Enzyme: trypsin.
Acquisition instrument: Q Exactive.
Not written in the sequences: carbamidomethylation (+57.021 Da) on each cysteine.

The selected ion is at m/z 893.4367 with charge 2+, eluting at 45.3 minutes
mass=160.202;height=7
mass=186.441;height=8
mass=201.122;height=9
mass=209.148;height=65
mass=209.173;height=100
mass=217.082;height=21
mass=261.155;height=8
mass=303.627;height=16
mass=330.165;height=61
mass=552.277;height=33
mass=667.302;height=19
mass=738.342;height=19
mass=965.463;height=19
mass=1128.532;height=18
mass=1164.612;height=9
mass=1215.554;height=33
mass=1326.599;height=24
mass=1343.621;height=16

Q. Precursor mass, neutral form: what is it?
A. Using (m/z − 1.00728) × 2, the mass is 1784.859 Da.

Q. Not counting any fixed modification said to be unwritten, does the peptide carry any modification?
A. The answer is no.

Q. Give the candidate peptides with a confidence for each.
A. TDIIQSYNLADGSFNK
Probability correct: 0.99

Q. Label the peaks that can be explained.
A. b2 at 217.082, y2 at 261.155, b3 at 330.165, y5 at 552.277, y6 at 667.302, y7 at 738.342, y9 at 965.463, y10 at 1128.532, y11 at 1215.554, y12-NH3 at 1326.599, y12 at 1343.621

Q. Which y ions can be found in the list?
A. y2, y5, y6, y7, y9, y10, y11 and y12.

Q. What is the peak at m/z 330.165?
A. m/z 330.165, ion b3, the first 3 residues (TDI), charge 1+.

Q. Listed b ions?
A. b2 and b3.